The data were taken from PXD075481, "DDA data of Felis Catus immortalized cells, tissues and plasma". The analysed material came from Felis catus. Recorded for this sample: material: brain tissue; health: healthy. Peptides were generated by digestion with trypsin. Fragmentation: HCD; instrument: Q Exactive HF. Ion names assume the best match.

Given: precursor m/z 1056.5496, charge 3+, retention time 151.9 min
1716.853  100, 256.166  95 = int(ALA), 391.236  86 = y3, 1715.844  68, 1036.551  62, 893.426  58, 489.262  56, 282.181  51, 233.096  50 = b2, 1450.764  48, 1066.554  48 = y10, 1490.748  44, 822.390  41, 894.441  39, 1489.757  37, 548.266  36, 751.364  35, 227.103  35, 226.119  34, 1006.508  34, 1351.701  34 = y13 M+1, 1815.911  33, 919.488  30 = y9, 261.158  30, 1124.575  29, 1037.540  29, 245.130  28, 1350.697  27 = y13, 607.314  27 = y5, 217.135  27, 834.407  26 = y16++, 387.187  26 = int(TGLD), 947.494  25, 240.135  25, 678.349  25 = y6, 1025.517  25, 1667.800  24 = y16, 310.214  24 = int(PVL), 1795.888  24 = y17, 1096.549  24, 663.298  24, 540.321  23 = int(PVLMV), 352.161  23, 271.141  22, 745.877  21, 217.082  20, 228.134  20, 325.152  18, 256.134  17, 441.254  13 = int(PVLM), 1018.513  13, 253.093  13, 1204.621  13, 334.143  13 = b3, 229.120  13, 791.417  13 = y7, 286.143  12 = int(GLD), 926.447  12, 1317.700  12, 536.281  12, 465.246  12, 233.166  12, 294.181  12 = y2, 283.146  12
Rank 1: TMTGLDTPVLMVIKDSDGQVFGALASEPFK (prob. 0.90)
Mods: none
Elemental formula: C141H227N33O45S2
Error: +10.7 ppm
Share of listed intensity explained: 32%
Bonds covered: 12 of 29
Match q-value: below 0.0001